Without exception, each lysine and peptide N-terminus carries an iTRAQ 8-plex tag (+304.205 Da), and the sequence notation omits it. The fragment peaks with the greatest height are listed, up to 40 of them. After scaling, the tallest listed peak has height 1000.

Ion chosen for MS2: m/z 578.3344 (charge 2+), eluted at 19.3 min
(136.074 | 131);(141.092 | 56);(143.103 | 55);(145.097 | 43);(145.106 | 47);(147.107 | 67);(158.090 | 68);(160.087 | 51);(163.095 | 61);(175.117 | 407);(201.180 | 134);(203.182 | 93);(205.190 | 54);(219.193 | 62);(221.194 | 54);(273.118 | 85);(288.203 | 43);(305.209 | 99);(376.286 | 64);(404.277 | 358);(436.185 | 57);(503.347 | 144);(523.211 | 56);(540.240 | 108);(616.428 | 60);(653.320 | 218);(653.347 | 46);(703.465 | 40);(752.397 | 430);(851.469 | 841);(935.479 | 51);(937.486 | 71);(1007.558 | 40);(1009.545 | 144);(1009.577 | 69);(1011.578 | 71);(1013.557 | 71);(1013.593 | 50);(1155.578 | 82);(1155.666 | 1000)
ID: VVLSYDR
Probability: 0.99
Mods: only the fixed ones
Calculated mass: 1154.6602 Da
Precursor mass error: -5.2 ppm
Intensity explained: 59%
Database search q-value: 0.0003
Protein: Uncharacterized protein (TEU_02130, A0A097QRZ5)
Species: Thermococcus eurythermalis
Fragment annotation: y(1) 175.117, y(4) 540.240, y(5) 653.320, y(6) 752.397, b(1) 404.277, b(2) 503.347, b(3) 616.428, b(4) 703.465, y(1)-NH3 158.090, y(2)-NH3 273.118, y(3)-NH3 436.185, y(4)-NH3 523.211, a(1) 376.286, precursor 1155.666, Imm-Y 136.074, tag ion 305.209

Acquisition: Derived from Thermococcus eurythermalis. Conditions of this sample: strain: A501; material: cells; medium: Thermococcales rich medium; genome: CP008887-CP008888. Protein digestion was performed with trypsin. Instrument of acquisition: TripleTOF 5600.